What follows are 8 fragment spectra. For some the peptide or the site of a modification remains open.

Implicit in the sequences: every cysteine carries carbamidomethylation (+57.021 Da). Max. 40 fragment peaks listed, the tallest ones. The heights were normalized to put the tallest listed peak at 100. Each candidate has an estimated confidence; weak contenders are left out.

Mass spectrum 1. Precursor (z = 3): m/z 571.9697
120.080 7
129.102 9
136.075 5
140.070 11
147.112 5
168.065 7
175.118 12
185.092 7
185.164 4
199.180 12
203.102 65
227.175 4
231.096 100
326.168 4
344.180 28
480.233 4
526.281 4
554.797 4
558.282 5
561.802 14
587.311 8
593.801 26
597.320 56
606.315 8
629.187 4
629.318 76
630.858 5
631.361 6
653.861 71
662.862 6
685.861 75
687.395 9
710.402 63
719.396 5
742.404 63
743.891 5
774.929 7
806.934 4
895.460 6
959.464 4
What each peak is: 175.118 -> y1, 199.180 -> LL-CO internal, 203.102 -> a2, 227.175 -> LL internal, 231.096 -> b2, 326.168 -> b3-H2O, 344.180 -> b3, 480.233 -> y8++, 526.281 -> y9-CH4SO++, 558.282 -> y9++, 561.802 -> y10-CH4SO++, 587.311 -> y5, 593.801 -> y10++, 597.320 -> y11-CH4SO++, 629.318 -> y11++, 653.861 -> y12-CH4SO++, 685.861 -> y12++, 710.402 -> y13-CH4SO++, 742.404 -> y13++, 895.460 -> y8-CH4SO, 959.464 -> y8
Interpretation: TELLAARPQM[Oxidation]PS[Formyl]SLR (toss-up); TELLAARPQM[Oxidation]PSS[Formyl]LR (toss-up)

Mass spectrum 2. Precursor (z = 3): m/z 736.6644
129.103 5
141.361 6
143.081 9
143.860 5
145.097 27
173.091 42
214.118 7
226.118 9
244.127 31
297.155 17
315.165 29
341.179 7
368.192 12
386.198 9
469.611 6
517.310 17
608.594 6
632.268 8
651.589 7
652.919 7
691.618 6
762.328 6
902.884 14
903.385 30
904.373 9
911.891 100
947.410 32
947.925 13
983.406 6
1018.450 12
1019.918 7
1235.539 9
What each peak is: 129.103 -> y1-H2O, 143.081 -> AA internal, 145.097 -> a2, 173.091 -> b2, 214.118 -> AAA internal, 226.118 -> b3-H2O, 244.127 -> b3, 297.155 -> b4-H2O, 315.165 -> b4, 368.192 -> b5-H2O, 386.198 -> b5, 517.310 -> y5, 762.328 -> y16++, 902.884 -> y19-H2O++, 903.385 -> y19-NH3++, 911.891 -> y19++, 947.410 -> y20++, 1018.450 -> y22++, 1235.539 -> y13
Interpretation: TAAAAPSDSNSGSNSNSGN[Deamidated]GQGKK (likely)

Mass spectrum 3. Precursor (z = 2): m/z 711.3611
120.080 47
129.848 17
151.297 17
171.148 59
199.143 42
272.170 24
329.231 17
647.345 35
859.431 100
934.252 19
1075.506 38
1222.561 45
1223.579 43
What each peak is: 120.080 -> imm. F, 171.148 -> a2, 199.143 -> b2, 272.170 -> y2, 647.345 -> y5, 859.431 -> y7, 1075.506 -> y9, 1222.561 -> y10
Interpretation: VVFSEPDDFIPR via the M+1 peak (very likely)
Theoretical neutral mass: 1419.7034 Da; Explained intensity: 78%; Bond coverage: 5 of 11; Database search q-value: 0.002; From protein: DDB1- and CUL4-associated factor homolog 1 (dcaf-1, Q21106); Species: Caenorhabditis elegans; Order taken from the database: S4-E5, P6-D7, D8-I10, P11-R12

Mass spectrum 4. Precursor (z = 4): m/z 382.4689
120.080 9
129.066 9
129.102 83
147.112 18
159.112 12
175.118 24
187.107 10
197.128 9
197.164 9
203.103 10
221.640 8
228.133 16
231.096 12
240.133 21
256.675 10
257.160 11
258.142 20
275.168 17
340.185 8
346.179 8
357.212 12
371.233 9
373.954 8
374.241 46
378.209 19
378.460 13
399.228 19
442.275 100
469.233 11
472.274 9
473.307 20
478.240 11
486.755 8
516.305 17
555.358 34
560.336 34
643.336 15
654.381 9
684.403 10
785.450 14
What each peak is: 175.118 -> y1, 221.640 -> y4++, 340.185 -> b3-NH3, 357.212 -> b3, 371.233 -> y3, 378.209 -> precursor-NH3++++, 378.460 -> precursor-NH3++++ isotope, 442.275 -> y4, 469.233 -> b4-NH3, 472.274 -> KTEL internal, 478.240 -> b8-NH3++, 486.755 -> b8++, 555.358 -> y5, 643.336 -> y11++, 684.403 -> y6, 785.450 -> y7
Interpretation: KLDEQKTELAT[Dehydrated]LR (very likely)
Theoretical neutral mass: 1525.8464 Da; Explained intensity: 41%; Bond coverage: 8 of 12; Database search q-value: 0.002; From protein: Large ribosomal subunit protein uL29 (rpl-35, P34662); Species: Caenorhabditis elegans; Order taken from the database: K1-L2, E4-K6, T11-L12

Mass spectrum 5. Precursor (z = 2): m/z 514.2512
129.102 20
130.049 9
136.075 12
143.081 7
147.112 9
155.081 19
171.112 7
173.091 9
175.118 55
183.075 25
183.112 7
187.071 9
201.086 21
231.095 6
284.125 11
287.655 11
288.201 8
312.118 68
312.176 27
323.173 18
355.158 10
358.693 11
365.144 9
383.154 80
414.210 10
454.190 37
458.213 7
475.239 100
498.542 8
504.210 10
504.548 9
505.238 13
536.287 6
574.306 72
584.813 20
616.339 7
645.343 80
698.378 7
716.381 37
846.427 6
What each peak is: 136.075 -> imm. Y, 143.081 -> AA internal, 171.112 -> AV internal, 173.091 -> a2, 175.118 -> y1, 183.075 -> b2-H2O, 201.086 -> b2, 284.125 -> a3, 287.655 -> y4++, 312.118 -> b3, 312.176 -> y2, 323.173 -> y5++, 355.158 -> a4, 358.693 -> y6++, 365.144 -> b4-H2O, 383.154 -> b4, 414.210 -> y7++, 454.190 -> b5, 458.213 -> y3-NH3, 475.239 -> y3, 574.306 -> y4, 645.343 -> y5, 716.381 -> y6
Interpretation: EAE[Dehydrated]AAVYHR (very likely)
Theoretical neutral mass: 1026.4883 Da; Explained intensity: 81%; Bond coverage: 7 of 8; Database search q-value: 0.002; From protein: Pyruvate kinase (pyk-1, B7WNA0); Species: Caenorhabditis elegans; Order taken from the database: E1-A2

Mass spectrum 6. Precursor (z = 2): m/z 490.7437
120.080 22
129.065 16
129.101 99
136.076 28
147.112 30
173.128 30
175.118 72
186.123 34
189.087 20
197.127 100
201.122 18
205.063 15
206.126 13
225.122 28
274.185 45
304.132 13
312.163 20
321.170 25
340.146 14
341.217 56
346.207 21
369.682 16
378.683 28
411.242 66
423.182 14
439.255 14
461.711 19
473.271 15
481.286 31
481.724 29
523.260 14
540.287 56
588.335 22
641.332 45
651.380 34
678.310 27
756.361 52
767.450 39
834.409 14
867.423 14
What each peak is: 175.118 -> y1, 197.127 -> a2, 225.122 -> b2, 274.185 -> y2, 312.163 -> y5-H2O++, 321.170 -> y5++, 340.146 -> b3, 369.682 -> y6-H2O++, 378.683 -> y6++, 411.242 -> y3, 423.182 -> b4-H2O, 523.260 -> y4-NH3, 540.287 -> y4, 641.332 -> y5, 756.361 -> y6
Interpretation: [Glu->pyro-Glu]-EIDTEHVR (likely)

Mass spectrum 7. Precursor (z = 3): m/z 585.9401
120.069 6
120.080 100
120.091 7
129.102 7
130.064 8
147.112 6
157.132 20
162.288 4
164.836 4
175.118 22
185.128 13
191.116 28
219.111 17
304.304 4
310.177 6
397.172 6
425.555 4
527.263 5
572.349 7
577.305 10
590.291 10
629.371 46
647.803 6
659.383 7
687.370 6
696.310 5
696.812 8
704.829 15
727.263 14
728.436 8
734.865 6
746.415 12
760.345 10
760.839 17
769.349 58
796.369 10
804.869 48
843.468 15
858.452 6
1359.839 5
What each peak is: 120.080 -> imm. F, 175.118 -> y1, 191.116 -> a2, 219.111 -> b2, 647.803 -> y10++, 659.383 -> y5, 696.310 -> y11-NH3++, 704.829 -> y11++, 727.263 -> b6, 746.415 -> y6, 760.345 -> y12-H2O++, 760.839 -> y12-NH3++, 769.349 -> y12++, 804.869 -> y13++
Interpretation: FAENDQPWSENIKR + a sodium ion in place of a proton (+21.982 Da) (site open) (very likely)
From protein: Vitellogenin-6 (vit-6, P18948); Species: Caenorhabditis elegans

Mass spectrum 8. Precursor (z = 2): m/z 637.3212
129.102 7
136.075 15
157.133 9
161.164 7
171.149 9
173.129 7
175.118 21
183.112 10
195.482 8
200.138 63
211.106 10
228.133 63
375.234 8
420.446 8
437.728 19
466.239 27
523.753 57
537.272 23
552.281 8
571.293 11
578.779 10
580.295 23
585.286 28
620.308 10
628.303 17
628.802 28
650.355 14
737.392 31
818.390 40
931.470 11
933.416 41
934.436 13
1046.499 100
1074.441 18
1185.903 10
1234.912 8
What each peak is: 136.075 -> imm. Y, 175.118 -> y1, 200.138 -> a2, 211.106 -> b2-NH3, 228.133 -> b2, 437.728 -> y7++, 466.239 -> y3, 523.753 -> y9++, 537.272 -> y4, 571.293 -> y10-H2O++, 580.295 -> y10++, 628.802 -> precursor-NH3++, 650.355 -> y5, 737.392 -> y6, 931.470 -> y8, 1046.499 -> y9
Interpretation: NLN[Deamidated]GHSIAQYR (very likely)
Theoretical neutral mass: 1272.6211 Da; Explained intensity: 65%; Bond coverage: 9 of 10; From protein: Methionine aminopeptidase 2 (map-2, H1UBK1); Species: Caenorhabditis elegans; Order taken from the database: Q9-Y10

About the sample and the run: Sample: Caenorhabditis elegans. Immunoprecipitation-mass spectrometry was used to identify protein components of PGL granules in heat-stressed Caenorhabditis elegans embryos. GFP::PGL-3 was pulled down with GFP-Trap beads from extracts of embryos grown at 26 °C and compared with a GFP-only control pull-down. Experimental condition: material: embryos; treatment: heat stress (26 °C); extract: GFP-Trap immunoprecipitation. Peptides were generated by digestion with trypsin. Peptides were fragmented with HCD and the spectra were recorded on Orbitrap Exploris 480.